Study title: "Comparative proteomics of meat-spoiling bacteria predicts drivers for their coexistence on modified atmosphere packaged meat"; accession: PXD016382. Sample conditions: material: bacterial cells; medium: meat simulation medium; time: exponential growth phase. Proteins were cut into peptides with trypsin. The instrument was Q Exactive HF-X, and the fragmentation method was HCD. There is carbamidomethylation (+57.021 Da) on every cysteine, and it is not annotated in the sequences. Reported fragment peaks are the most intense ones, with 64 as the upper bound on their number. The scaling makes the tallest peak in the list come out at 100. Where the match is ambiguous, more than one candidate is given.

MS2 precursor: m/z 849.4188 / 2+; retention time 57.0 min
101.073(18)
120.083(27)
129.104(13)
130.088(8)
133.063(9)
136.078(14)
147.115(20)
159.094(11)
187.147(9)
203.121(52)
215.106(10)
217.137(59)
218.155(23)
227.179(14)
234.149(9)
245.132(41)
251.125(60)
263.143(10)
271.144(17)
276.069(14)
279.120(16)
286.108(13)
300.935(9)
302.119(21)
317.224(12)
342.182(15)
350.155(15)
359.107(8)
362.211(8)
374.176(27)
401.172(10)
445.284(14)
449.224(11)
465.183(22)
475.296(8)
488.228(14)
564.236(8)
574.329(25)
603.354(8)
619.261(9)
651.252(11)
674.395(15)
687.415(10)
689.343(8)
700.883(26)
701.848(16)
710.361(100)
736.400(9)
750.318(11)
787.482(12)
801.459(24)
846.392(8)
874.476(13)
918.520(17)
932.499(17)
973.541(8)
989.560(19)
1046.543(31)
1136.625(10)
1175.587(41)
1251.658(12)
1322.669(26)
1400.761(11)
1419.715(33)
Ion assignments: 147.115 [y(1)+ +K]; 218.155 [y(2)+ +A]; 317.224 [y(3)+ +V]; 445.284 [y(4)+ +Q]; 574.329 [y(5)+ +E]; 687.415 [y(6)+ +I]; 801.459 [y(7)+ +N]; 932.499 [y(8)+ +M]; 1046.543 [y(9)+ +N]; 1175.587 [y(10)+ +E]; 1322.669 [y(11)+ +F]; 1419.715 [y(12)+ +P]; 710.361 [y(12)++]; 279.120 [b(2)+ +FM]; 129.104 [y(1)-H2O+]; 130.088 [y(1)-NH3+]; 701.848 [y(12)-NH3++]; 251.125 [a(2)+]; 374.176 [int(PFE)]; 488.228 [int(MNIE)]; 619.261 [int(PFENM)]; 101.073 [imm Q]; 120.083 [imm F]
Top candidate: FMPFENMNIEQVAK
How sure: almost certain, 99%
Modified residues: none; Formula: C76H116N18O22S2; Calculated mass: 1696.7953 Da; Mass error: +16.3 ppm; Backbone bonds with an ion: 12 of 13; Stretches of unproven order: F1-M2
Further peaks fit a co-eluting peptide: DCTADFAMLAQLQSK, 2+, precursor 849.91. Ions: 234.149 [y(2)+]; 276.069 [b(2)+]; 362.211 [y(3)+]; 475.296 [y(4)+]; 603.354 [y(5)+]; 674.395 [y(6)+]; 787.482 [y(7)+]; 918.520 [y(8)+]; 989.560 [y(9)+]; 1136.625 [y(10)+]; 1251.658 [y(11)+]